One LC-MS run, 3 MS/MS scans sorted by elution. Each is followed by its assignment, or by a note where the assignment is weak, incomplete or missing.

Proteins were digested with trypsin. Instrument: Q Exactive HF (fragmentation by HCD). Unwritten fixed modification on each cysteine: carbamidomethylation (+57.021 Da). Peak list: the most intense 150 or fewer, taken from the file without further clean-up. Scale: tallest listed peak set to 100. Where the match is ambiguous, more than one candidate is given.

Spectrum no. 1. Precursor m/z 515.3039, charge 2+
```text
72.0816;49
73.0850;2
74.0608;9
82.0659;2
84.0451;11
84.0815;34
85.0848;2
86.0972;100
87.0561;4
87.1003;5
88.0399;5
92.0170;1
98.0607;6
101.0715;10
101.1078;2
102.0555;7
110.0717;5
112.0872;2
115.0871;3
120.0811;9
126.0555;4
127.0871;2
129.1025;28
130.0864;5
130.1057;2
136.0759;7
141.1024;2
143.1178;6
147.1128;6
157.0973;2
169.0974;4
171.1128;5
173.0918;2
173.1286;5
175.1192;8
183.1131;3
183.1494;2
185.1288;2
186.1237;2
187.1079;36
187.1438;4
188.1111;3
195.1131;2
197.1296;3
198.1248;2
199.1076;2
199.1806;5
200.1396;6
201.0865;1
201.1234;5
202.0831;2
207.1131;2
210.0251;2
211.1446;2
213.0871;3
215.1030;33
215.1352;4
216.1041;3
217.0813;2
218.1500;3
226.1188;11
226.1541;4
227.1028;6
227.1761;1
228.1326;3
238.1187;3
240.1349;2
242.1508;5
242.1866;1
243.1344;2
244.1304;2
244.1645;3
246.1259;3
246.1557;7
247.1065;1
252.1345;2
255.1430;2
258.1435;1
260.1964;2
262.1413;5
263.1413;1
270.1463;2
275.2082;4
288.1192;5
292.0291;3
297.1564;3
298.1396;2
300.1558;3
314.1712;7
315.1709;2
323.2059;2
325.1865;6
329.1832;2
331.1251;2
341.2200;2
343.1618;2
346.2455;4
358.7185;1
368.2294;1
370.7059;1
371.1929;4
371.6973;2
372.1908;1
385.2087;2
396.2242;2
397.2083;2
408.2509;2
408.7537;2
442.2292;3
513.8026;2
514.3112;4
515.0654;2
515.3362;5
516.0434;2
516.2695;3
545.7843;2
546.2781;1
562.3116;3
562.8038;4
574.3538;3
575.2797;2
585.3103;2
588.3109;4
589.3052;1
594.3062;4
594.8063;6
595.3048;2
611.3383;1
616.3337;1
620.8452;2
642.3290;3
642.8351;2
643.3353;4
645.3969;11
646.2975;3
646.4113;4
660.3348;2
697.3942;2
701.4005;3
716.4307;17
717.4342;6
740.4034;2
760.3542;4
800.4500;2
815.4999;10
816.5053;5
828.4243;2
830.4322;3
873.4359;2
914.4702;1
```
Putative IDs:
  DVVAAVEAKK: near certain
Annotated peaks: 72.0816 immonium V, 73.0850 immonium V 13C, 84.0451 immonium E-H2O, 84.0815 immonium K-NH3, 85.0848 immonium K-NH3 13C, 88.0399 a1, 101.1078 immonium K, 102.0555 immonium E, 129.1025 y1-H2O, 130.0864 y1-NH3, 130.1057 y1-H2O 13C, 147.1128 y1, 187.1079 a2, 188.1111 a2 13C, 215.1030 b2, 216.1041 b2 13C, 242.1508 VAA internal, 275.2082 y2, 300.1558 AVE internal, 314.1712 b3, 329.1832 EAK internal, 341.2200 VVAA internal, 346.2455 y3, 358.7185 y7²⁺, 371.1929 AAVE internal, 385.2087 b4, 408.2509 y8²⁺, 408.7537 y8²⁺ 13C, 574.3538 y5, 645.3969 y6, 716.4307 y7, 717.4342 y7 13C, 815.4999 y8, 816.5053 y8 13C

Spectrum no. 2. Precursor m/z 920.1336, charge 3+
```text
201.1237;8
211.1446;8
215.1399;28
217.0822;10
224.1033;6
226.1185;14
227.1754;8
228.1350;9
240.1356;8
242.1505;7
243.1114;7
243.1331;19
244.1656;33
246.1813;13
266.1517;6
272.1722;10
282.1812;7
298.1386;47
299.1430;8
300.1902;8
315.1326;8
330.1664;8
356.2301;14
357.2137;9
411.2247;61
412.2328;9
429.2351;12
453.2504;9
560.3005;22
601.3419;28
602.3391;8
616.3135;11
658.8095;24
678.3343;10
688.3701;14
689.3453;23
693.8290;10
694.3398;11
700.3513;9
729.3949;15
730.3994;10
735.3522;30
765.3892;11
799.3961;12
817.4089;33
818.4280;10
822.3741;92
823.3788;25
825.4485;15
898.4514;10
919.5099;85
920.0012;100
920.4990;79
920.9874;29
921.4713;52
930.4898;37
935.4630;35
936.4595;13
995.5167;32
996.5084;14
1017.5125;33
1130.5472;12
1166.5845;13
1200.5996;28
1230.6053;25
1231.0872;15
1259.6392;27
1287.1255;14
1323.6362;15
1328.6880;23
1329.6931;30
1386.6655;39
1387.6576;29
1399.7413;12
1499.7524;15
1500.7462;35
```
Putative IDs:
  SVLEAENSAEREALLESLQEGQ[+0.9840]QVK: likely
  SVLEAENSAEREALLESLQEGQQ[+0.9840]VK: long shot
Positional isomers that this scan does not fully resolve.
Annotated peaks for the first candidate: 246.1813 y2, 282.1812 b3-H2O, 300.1902 b3, 315.1326 AEN internal, 330.1664 LES internal, 356.2301 y3-H2O, 357.2137 y3-NH3, 411.2247 b4-H2O, 429.2351 b4, 560.3005 y5, 689.3453 y6, 693.8290 b13²⁺, 799.3961 y7-H2O, 817.4089 y7, 930.4898 y8, 1017.5125 y9, 1259.6392 y11, 1386.6655 b13, 1387.6576 b13 13C, 1499.7524 b14

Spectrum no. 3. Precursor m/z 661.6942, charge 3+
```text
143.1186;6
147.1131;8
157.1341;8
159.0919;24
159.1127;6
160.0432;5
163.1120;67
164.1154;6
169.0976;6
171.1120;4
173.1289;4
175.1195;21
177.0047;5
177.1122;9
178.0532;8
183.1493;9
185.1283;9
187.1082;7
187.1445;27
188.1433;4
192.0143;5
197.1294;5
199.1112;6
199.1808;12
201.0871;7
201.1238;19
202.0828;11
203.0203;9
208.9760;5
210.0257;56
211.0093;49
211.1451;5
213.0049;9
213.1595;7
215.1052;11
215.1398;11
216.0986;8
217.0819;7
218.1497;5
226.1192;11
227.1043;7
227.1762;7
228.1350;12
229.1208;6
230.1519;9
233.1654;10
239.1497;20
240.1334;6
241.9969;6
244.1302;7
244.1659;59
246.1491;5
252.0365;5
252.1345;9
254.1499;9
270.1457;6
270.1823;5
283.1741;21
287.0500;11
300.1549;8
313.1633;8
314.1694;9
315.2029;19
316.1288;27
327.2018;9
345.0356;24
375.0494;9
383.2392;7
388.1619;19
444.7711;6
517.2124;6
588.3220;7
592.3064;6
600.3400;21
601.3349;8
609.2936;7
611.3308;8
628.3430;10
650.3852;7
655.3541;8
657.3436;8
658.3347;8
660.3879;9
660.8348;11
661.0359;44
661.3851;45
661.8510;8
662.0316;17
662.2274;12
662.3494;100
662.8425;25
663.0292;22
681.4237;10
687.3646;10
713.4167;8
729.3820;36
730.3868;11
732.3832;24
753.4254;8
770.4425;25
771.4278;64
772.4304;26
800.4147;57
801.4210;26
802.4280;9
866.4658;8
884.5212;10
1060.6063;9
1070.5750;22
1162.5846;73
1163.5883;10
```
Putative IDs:
  AITKDQ[+0.9840]LIADLAEAVDAPK: very likely
Annotated peaks: 147.1131 y1, 157.1341 a2, 185.1283 b2, 244.1659 y2, 300.1549 IAD internal, 314.1694 LAE internal, 315.2029 y3, 600.3400 y6, 658.3347 b6, 729.3820 y7, 730.3868 y7 13C, 753.4254 b7-H2O, 771.4278 b7, 772.4304 b7 13C, 800.4147 y8, 801.4210 y8 13C, 802.4280 y8 13C2, 884.5212 b8, 1070.5750 b10